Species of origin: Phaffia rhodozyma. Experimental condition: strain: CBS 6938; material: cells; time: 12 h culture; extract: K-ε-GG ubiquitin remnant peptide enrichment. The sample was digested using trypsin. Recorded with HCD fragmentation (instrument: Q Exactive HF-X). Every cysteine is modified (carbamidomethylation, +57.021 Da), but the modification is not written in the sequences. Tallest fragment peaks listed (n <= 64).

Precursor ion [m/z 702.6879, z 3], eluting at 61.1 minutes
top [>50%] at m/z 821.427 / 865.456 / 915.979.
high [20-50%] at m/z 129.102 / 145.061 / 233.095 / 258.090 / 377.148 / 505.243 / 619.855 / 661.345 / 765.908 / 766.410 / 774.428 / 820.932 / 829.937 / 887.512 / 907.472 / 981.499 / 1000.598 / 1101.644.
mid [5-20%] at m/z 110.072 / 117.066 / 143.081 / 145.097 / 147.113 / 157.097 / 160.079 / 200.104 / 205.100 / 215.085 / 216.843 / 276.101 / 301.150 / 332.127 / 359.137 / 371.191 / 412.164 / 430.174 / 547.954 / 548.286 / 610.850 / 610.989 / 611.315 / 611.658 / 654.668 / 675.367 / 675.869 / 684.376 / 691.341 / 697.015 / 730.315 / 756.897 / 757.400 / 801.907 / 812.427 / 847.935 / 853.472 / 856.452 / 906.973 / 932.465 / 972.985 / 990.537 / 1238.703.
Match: GSMTAQYEHTILLRPTCK
Est. probability: 99%
Next best: none close
Chemical formula: C90H148N26O28S2 | Calculated mass: 2105.0398 Da | Precursor mass error: +1.0 ppm | Explained intensity: 84% | Cleavages seen: 14 of 17 | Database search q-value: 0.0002 | From protein: Methionine aminopeptidase 2 (A0A0F7SS69) | Organism: Phaffia rhodozyma | Neutral mass: 2105.042 Da
Identified fragments: 147.113 is y1+; 505.243 is y4+; 661.345 is y5+; 774.428 is y6+; 887.512 is y7+; 1000.598 is y8+; 1101.644 is y9+; 1238.703 is y10+; 619.855 is y10++; 684.376 is y11++; 765.908 is y12++; 829.937 is y13++; 865.456 is y14++; 915.979 is y15++; 610.989 is y15+++; 981.499 is y16++; 654.668 is y16+++; 145.061 is b2+; 276.101 is b3+; 377.148 is b4+; 129.102 is y1-H2O+; 757.400 is y6-NH3+; 610.850 is y10-H2O++; 675.367 is y11-H2O++; 675.869 is y11-NH3++; 756.897 is y12-H2O++; 820.932 is y13-H2O++; 821.427 is y13-NH3++; 856.452 is y14-H2O++; 906.973 is y15-H2O++; 907.472 is y15-NH3++; 972.985 is y16-NH3++; 258.090 is b3-H2O+; 359.137 is b4-H2O+; 430.174 is b5-H2O+; 117.066 is a2+; 697.015 is p-NH3+++; 200.104 is internal AQ; 205.100 is internal MT-CO; 215.085 is internal MT-H2O; 233.095 is internal MT; 301.150 is internal TAQ; 110.072 is imm(H); 766.410 is y12++ isotope